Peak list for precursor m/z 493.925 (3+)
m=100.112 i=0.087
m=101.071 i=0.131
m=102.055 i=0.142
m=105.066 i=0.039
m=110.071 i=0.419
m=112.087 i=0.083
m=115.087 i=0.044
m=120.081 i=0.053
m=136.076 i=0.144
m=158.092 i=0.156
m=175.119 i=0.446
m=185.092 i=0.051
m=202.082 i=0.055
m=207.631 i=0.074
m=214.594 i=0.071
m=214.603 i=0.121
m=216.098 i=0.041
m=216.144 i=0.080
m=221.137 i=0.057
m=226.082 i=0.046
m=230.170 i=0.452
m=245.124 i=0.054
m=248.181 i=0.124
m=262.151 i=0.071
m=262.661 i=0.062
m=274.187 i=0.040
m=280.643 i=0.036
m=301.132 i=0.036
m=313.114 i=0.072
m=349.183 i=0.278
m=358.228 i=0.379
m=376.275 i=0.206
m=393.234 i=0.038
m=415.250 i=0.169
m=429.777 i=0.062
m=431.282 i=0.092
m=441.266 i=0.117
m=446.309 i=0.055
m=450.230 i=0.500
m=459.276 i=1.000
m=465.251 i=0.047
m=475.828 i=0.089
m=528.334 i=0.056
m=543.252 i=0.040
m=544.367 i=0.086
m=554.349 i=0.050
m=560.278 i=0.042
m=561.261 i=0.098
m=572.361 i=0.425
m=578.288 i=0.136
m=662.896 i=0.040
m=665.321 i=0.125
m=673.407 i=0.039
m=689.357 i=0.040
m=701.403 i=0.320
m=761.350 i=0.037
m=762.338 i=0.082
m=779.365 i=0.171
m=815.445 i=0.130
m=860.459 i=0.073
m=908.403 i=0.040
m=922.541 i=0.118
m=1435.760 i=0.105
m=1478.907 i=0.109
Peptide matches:
  [+229.1629]-QTLENSQTSSR - 99%
Modified residues: a TMT 6/10/11-plex tag on the N-terminus; Calculated mass: 1478.7528 Da; Backbone bonds with an ion: 10 of 10; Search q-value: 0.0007; From protein: Nuclear receptor coactivator 4 (NCOA4, Q13772); Location: 232-242; Organism: Homo sapiens; Neutral mass: 1478.753 Da; Residues the ladder does not order: none
Identified fragments: 175.119 = y1, 262.151 = y2, 349.183 = y3, 450.230 = y4, 578.288 = y5, 665.321 = y6, 779.365 = y7, 908.403 = y8, 358.228 = b1, 459.276 = b2, 572.361 = b3, 701.403 = b4, 815.445 = b5, 158.092 = y1-17, 245.124 = y2-17, 560.278 = y5-18, 561.261 = y5-17, 280.643 = y5-18^2, 761.350 = y7-18, 762.338 = y7-17, 441.266 = b2-18, 554.349 = b3-18, 431.282 = a2, 544.367 = a3, 673.407 = a4, 202.082 = int NS, 216.098 = int SQ, 101.071 = imm. Q, 102.055 = imm. E, 112.087 = imm. R-17, 230.170 = cleaved tag

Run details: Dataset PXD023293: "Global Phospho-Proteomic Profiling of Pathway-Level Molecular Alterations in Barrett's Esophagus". The sample material stems from Homo sapiens. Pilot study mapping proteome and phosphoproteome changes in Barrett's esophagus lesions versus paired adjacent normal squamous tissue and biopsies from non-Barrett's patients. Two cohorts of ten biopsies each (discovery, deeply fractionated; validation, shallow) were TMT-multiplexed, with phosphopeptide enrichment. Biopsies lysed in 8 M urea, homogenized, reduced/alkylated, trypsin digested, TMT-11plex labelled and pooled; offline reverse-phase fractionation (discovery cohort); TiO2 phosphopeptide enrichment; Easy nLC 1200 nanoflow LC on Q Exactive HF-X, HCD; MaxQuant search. Sample details: material: esophageal biopsy; multiplexed: Barrett's esophagus, paired adjacent normal and non-Barrett's control biopsies. Digested with trypsin. These spectra were measured on Q Exactive HF-X. These are deconvoluted peaks, so an ion of higher charge, the precursor included, can appear at its 1+ m/z.